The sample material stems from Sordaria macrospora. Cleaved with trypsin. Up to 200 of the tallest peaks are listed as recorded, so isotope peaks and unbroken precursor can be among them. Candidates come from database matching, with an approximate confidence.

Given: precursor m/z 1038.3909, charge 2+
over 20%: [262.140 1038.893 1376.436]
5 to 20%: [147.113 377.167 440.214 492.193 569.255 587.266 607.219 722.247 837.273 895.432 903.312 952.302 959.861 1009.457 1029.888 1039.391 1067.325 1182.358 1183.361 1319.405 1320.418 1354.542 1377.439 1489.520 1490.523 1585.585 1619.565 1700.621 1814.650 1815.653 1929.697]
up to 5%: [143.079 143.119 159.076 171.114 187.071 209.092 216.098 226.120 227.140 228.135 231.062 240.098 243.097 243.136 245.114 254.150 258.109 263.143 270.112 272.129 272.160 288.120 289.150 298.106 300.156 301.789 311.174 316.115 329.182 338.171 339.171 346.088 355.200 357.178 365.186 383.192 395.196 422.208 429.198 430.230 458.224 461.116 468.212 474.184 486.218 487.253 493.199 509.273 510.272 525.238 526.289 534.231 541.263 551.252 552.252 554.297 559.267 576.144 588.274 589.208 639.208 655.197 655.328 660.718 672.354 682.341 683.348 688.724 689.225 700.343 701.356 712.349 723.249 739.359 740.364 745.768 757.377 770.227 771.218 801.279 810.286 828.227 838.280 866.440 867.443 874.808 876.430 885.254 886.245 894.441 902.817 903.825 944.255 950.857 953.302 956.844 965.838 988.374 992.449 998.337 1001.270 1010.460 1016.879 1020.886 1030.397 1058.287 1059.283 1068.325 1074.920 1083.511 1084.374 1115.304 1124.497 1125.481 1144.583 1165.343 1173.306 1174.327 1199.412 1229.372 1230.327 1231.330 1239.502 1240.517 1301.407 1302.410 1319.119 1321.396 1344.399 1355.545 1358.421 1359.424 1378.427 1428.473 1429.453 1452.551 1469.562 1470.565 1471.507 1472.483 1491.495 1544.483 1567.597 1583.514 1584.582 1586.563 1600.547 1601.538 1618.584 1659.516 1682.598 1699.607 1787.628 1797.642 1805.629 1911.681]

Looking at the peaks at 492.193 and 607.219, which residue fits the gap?
The separation is 115.026, consistent with aspartate (D) at residue mass 115.027.

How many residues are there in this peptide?
Residue count: 19.

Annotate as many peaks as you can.
- internal GL-CO, 143.119
- y1, 147.113
- b2, 159.076
- internal GL, 171.114
- internal GE, 187.071
- internal GLG, 228.135
- internal DD, 231.062
- internal EL, 243.136
- y2-NH3, 245.114
- b3-H2O, 254.150
- y2, 262.140
- y2 isotope, 263.143
- b3, 272.160
- internal GEE-H2O, 298.106
- internal LGE, 300.156
- b4-H2O, 311.174
- internal GEE, 316.115
- b4, 329.182
- internal DDD, 346.088
- internal GLGE, 357.178
- y3, 377.167
- internal LGEE, 429.198
- a5, 430.230
- b5-H2O, 440.214
- b5, 458.224
- internal DDDD, 461.116
- y4-H2O, 474.184
- y4, 492.193
- y4 isotope, 493.199
- b6-H2O, 569.255
- b6, 587.266
- b6 isotope, 588.274
- y5-H2O, 589.208
- y5, 607.219
- a7, 672.354
- b7-H2O, 682.341
- b7-H2O isotope, 683.348
- y12++, 688.724
- b7, 700.343
- y6, 722.247
- y6 isotope, 723.249
- b8-H2O, 739.359
- b8-H2O isotope, 740.364
- b8, 757.377
- y14-NH3++, 801.279
- y7, 837.273
- y7 isotope, 838.280
- a9, 866.440
- a9 isotope, 867.443
- b9-H2O, 876.430
- b9, 894.441
- y16++, 902.817
- y17-NH3++, 950.857
- y8, 952.302
- y8 isotope, 953.302
- b10, 1009.457
- b10 isotope, 1010.460
- parent-NH3++, 1029.888
- parent-NH3++ isotope, 1030.397
- y9, 1067.325
- y9 isotope, 1068.325
- b11, 1124.497
- y10-NH3, 1165.343
- y10, 1182.358
- y10 isotope, 1183.361
- b12, 1239.502
- y11-H2O, 1301.407
- y11-H2O isotope, 1302.410
- y11, 1319.405
- b13, 1354.542
- b13 isotope, 1355.545
- y12-H2O, 1358.421
- y12-H2O isotope, 1359.424
- y12, 1376.436
- y12 isotope, 1377.439
- b14, 1469.562
- b14 isotope, 1470.565
- y13-H2O, 1471.507
- y13-NH3, 1472.483
- y13, 1489.520
- y13 isotope, 1490.523
- b15, 1584.582
- y14-H2O, 1600.547
- y14-NH3, 1601.538
- b16, 1699.607
- b17, 1814.650
- b17 isotope, 1815.653
- b18-H2O, 1911.681

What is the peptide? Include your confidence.
TGLGEELGHDDDDDDDDDK
Reliability: 0.99

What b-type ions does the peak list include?
b2, b3, b4, b5, b6, b7, b8, b9, b10, b11, b12, b13, b14, b15, b16 and b17.

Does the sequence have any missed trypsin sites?
It has none.